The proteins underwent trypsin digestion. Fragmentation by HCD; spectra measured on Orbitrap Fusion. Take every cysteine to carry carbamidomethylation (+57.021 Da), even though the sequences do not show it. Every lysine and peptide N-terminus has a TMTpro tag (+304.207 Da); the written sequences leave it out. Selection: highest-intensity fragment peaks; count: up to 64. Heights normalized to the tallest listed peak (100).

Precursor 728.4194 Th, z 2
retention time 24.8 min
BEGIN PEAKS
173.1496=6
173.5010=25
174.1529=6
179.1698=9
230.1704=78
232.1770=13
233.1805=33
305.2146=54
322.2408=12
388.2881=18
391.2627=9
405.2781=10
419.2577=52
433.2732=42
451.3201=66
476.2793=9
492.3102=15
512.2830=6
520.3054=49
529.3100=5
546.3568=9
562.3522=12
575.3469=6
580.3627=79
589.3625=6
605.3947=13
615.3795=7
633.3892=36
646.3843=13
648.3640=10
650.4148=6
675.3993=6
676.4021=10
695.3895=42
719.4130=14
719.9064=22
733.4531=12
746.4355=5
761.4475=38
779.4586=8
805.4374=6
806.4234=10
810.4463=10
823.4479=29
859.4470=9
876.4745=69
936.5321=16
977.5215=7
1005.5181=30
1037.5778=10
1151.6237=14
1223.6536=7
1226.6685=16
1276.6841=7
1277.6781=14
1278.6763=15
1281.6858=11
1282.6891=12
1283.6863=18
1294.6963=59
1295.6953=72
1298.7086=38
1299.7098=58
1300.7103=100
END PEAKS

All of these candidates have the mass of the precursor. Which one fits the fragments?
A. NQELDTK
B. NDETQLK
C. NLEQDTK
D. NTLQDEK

Answer: D, NTLQDEK.

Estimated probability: 99%
What each peak is:
* 451.32 = y(1) +K
* 580.36 = y(2) +E
* 695.39 = y(3) +D
* 823.45 = y(4) +Q
* 936.53 = y(5) +L
* 1037.58 = y(6) +T
* 419.26 = b(1) +N
* 520.31 = b(2) +T
* 633.39 = b(3) +L
* 761.45 = b(4) +Q
* 876.47 = b(5) +D
* 1005.52 = b(6) +E
* 562.35 = y(2)-18
* 805.44 = y(4)-18
* 806.42 = y(4)-17
* 615.38 = b(3)-18
* 859.45 = b(5)-17
* 391.26 = a(1)
* 492.31 = a(2)
* 605.39 = a(3)
* 733.45 = a(4)
* 977.52 = a(6)
* 719.41 = precursor-18^2
* 719.91 = precursor-17^2
* 305.21 = tag ion